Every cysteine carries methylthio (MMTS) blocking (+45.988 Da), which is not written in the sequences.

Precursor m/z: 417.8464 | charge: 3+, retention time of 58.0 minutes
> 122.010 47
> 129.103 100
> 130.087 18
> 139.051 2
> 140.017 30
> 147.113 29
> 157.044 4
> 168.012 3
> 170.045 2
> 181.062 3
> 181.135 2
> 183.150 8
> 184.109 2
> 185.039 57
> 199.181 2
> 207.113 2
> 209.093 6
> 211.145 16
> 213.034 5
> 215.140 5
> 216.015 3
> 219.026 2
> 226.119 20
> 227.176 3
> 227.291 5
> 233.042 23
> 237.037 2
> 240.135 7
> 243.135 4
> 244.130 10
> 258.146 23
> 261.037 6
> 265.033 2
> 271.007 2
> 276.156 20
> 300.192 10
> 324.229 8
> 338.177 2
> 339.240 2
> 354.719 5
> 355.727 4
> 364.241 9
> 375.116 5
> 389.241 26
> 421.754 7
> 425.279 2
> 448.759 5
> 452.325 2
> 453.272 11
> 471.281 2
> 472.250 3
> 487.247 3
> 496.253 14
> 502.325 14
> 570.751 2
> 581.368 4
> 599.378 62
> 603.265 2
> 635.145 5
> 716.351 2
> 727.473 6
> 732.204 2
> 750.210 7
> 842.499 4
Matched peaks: 147.113 = y(1), 276.156 = y(2), 389.241 = y(3), 502.325 = y(4), 599.378 = y(5), 300.192 = y(5)^2, 727.473 = y(6), 364.241 = y(6)^2, 842.499 = y(7), 421.754 = y(7)^2, 496.253 = y(8)^2, 570.751 = y(9)^2, 261.037 = b(2), 750.210 = b(6), 129.103 = y(1)-H2O, 130.087 = y(1)-NH3, 258.146 = y(2)-H2O, 581.368 = y(5)-H2O, 355.727 = y(6)-NH3^2, 487.247 = y(8)-H2O^2, 635.145 = b(5)-H2O, 732.204 = b(6)-H2O, 233.042 = a(2), 183.150 = PL-CO internal, 199.181 = LL-CO internal, 211.145 = PL internal, 215.140 = LE-CO internal, 227.176 = LL internal, 237.037 = CD-CO internal, 243.135 = LE internal, 244.130 = DK internal, 265.033 = CD internal, 324.229 = PLL internal, 339.240 = KPL internal, 452.325 = KPLL internal, 453.272 = PLLE internal
Rank 1: (-18.01)-ECCDKPLLEK [probable]
Modifications: cyclisation to pyroglutamate on the N-terminus
Molecular formula: C51H86N12O16S4
Calculated monoisotopic mass: 1250.5168 Da
Explained intensity: 67%
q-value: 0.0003
From protein: Albumin (ALB, P02769)

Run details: This one is from Arabidopsis thaliana. Digested with trypsin. Setup: Orbitrap Exploris 480, HCD.